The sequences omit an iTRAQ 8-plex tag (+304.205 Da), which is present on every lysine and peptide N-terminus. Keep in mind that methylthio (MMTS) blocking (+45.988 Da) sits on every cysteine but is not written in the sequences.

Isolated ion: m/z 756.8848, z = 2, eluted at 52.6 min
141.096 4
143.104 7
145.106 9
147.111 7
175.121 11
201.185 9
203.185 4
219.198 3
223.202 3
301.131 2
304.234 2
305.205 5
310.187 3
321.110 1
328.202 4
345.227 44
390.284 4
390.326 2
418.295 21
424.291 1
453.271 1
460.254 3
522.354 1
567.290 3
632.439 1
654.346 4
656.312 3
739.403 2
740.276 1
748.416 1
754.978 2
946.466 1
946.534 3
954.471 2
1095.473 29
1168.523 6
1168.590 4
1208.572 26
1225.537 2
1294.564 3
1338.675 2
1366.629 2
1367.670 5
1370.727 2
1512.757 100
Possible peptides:
1. ICSWNVDGLR 0.98
Molecular formula: C58[13C]7H105N18[15N]O18S2 | Precursor error: +1.2 ppm | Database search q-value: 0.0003 | Protein's organism: Homo sapiens | Observed mass: 1511.755 Da | Order not fixed by the main ion series: S3-V6, G8-L9
Marked peaks:
mz,ion
175.121,y1
345.227,y3
460.254,y4
946.466,y8
1095.473,y9
418.295,b1
567.290,b2
1168.523,b7
1338.675,b9
328.202,y3-NH3
1512.757,precursor

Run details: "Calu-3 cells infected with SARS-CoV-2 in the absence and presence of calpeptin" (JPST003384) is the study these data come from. This sample is of Homo sapiens origin. The sample: strain: Calu-3; material: cells. Proteins were proteolysed with trypsin. Spectra from TripleTOF 5600.